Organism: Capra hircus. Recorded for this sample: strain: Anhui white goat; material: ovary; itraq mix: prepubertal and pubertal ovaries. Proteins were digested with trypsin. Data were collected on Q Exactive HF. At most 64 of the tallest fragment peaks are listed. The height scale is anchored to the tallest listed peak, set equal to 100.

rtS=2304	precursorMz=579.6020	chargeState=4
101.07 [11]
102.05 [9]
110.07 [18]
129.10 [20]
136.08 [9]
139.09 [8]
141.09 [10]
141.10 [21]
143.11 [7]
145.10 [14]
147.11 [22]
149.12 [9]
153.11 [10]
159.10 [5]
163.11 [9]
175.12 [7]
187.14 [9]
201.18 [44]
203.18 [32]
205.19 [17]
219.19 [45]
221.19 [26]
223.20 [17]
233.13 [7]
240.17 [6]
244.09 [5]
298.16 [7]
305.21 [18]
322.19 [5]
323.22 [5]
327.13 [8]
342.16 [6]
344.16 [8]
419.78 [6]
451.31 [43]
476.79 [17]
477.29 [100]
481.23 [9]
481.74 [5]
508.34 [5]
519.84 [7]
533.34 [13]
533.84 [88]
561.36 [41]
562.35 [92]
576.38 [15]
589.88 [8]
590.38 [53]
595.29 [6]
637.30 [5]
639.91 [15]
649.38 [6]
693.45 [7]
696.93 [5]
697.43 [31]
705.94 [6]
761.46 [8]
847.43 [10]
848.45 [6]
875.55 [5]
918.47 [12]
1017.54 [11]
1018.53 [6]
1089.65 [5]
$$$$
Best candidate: [+304.2054]-TK[+304.2054]DLIVDQTIEK[+304.2054], 50%; [+304.2054]-TK[+304.2054]DLLVDQTIEK[+304.2054], 50%
What each peak is for the leading candidate: 477.29 -> b3 2+, 562.35 -> y2-H2O, 533.84 -> b4 2+, 590.38 -> b5 2+, 451.31 -> y1, 697.43 -> b7 2+, 305.21 -> whole tag, 639.91 -> b6 2+, 101.07 -> immonium Q, 102.05 -> immonium E, 761.46 -> b8 2+, 693.45 -> y3, 419.78 -> b2 2+